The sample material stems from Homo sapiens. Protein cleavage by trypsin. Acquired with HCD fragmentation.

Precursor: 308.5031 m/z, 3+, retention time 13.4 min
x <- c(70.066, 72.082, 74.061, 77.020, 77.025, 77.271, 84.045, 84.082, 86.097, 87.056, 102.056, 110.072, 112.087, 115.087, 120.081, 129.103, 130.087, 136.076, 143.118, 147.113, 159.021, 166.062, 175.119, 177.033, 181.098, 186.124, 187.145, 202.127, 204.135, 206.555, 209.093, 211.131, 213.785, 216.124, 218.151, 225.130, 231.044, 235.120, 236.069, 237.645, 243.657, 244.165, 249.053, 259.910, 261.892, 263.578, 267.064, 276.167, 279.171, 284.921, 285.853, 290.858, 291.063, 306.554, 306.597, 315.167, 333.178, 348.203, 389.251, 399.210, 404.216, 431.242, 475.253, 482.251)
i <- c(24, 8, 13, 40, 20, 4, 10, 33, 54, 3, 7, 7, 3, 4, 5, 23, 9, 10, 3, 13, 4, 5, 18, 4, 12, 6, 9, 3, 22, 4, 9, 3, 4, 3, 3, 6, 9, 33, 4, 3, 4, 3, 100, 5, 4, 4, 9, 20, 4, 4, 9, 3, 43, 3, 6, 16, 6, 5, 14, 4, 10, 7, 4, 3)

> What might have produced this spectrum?
PHITAAEGK, probability 0.99

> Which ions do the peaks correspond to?
86.10: imm(L/I), 84.08: imm(K-NH3), 235.12: b2, 70.07: imm(P), 129.10: y1-H2O, 204.14: y2, 315.17: y3-H2O, 147.11: y1, 74.06: y1^2, 84.05: imm(E-H2O), 404.22: y4, 130.09: y1-NH3, 110.07: imm(H), 102.06: imm(E), 431.24: b4-H2O, 186.12: y2-H2O, 333.18: y3, 225.13: b4^2, 348.20: b3, 475.25: y5, 216.12: b4-H2O^2

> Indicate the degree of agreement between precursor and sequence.
Computed m/z 308.5030, giving +0.3 ppm error.